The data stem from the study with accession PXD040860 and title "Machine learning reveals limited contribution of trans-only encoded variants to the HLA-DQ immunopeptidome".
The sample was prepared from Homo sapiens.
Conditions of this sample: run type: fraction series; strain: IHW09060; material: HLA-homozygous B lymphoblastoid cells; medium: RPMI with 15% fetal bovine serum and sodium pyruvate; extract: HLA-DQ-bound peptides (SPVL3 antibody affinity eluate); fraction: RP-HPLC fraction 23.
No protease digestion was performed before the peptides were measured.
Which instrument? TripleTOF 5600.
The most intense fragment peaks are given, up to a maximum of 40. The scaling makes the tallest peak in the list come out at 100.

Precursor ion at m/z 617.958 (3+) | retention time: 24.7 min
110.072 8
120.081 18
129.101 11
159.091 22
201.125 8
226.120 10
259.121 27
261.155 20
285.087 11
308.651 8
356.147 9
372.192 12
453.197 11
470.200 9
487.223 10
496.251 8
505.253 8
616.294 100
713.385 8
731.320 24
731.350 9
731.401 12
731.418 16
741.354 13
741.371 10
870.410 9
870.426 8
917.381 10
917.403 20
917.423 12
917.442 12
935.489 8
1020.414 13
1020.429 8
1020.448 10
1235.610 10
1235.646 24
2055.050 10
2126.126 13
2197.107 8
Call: FNKDLLTCWDPEENK
Estimated probability: 99%
Monoisotopic mass: 1850.8509 Da | Explained intensity: 52% | Source protein: HLA class II histocompatibility antigen, DM beta chain (HLA-DMB, P28068) | Location: 46-60 | Taxon: Homo sapiens | Observed mass: 1850.852 Da | Stretches of unproven order: F1-L6, P11-E13, N14-K15
Fragment ions:
  261.16 y2
  616.29 y5
  308.65 y5^2
  731.32 y6
  917.40 y7
  1020.41 y8
  731.40 b6
  129.10 y1-H2O
  372.19 y3-H2O
  487.22 b4-H2O
  713.39 b6-H2O
  917.44 b8-H2O
  356.15 internal PEE
  120.08 F immonium
  159.09 W immonium